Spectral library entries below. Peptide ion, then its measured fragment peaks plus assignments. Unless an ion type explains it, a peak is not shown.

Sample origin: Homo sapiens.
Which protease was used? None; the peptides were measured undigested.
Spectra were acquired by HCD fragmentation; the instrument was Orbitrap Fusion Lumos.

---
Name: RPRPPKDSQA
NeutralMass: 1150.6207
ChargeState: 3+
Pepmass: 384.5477
mz: [201.0871, 205.6346, 254.1615, 366.7351, 378.8714, 415.2413, 415.7383, 424.2482, 458.7594, 467.7670, 531.7950]
intensity: [52, 17, 21, 25, 50, 23, 34, 100, 32, 29, 28]
label: ["y2-17", "b3^2", "b2", "b6^2", "parent-17^3", "b7-18^2", "b7-17^2", "b7^2", "b8-18^2", "b8^2", "b9^2"]
Estimated probability: 0.99

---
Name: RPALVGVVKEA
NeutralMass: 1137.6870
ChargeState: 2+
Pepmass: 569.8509
mz: [201.0873, 347.1928, 516.3213, 525.3256, 560.8441, 594.3716, 665.4453, 693.4415, 764.5137, 792.5091, 920.6036]
intensity: [16, 23, 25, 47, 15, 10, 11, 49, 32, 100, 29]
label: ["y2-18", "y3", "b10-18^2", "b10^2", "parent-18^2", "b6", "a7", "b7", "a8", "b8", "b9"]
Estimated probability: 0.99